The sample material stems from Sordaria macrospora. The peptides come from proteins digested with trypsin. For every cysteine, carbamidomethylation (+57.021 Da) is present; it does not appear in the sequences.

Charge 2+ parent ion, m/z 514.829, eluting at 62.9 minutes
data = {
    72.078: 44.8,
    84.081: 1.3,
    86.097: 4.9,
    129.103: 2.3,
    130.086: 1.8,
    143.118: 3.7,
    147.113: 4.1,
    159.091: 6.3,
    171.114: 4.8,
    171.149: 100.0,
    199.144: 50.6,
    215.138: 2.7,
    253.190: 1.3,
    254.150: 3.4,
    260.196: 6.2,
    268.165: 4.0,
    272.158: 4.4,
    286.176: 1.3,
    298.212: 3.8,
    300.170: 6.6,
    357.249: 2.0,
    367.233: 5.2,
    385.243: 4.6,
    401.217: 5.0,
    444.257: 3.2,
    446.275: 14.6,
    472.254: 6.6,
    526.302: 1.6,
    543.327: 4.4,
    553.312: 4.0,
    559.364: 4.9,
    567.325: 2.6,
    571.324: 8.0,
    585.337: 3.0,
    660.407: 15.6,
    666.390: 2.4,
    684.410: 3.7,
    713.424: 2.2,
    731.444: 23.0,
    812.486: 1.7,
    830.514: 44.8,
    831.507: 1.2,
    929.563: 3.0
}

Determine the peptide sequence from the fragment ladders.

Neutral precursor mass: 1027.643 Da, from m/z 514.829 at charge 2+.

Beginning at water plus a proton (19.018), read the y ions from the C-terminus:
y1 147.113: +128.095 = K
y2 260.196: +113.083 = L/I
y3 446.275: +186.079 = W
y4 559.364: +113.089 = L/I
y5 660.407: +101.043 = T
y6 731.444: +71.037 = A
y7 830.514: +99.070 = V
Delta (MH+ - last y): 198.14 = perhaps V + V

The b-ion series, read from the N-terminus, with a start of 1.007 (one proton):
b2 199.144: +198.137 = perhaps V + V
b3 298.212: +99.068 = V

Putting the steps together: [gap 198.137]VATLWLK. This is not a full sequence. Each L may be isoleucine.

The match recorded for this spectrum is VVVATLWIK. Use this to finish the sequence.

198.137 Da is VV, whose residues add up to 198.137.
Total: 1027.643 Da calculated, 1027.643 Da from the precursor.

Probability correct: 99%
Annotation: {"immonium K-NH3": 84.08, "immonium L/I": 86.10, "y1-H2O": 129.10, "y1-NH3": 130.09, "internal VA-CO": 143.12, "y1": 147.11, "immonium W": 159.09, "internal VA": 171.11, "a2": 171.15, "b2": 199.14, "internal TL": 215.14, "internal VAT-H2O": 254.15, "y2": 260.20, "internal ATL-H2O": 268.17, "internal VAT": 272.16, "internal ATL": 286.18, "b3": 298.21, "internal LW": 300.17, "internal VATL": 385.24, "internal TLW": 401.22, "y3": 446.28, "internal ATLW": 472.25, "y4": 559.36, "y5": 660.41, "y6": 731.44, "y7": 830.51}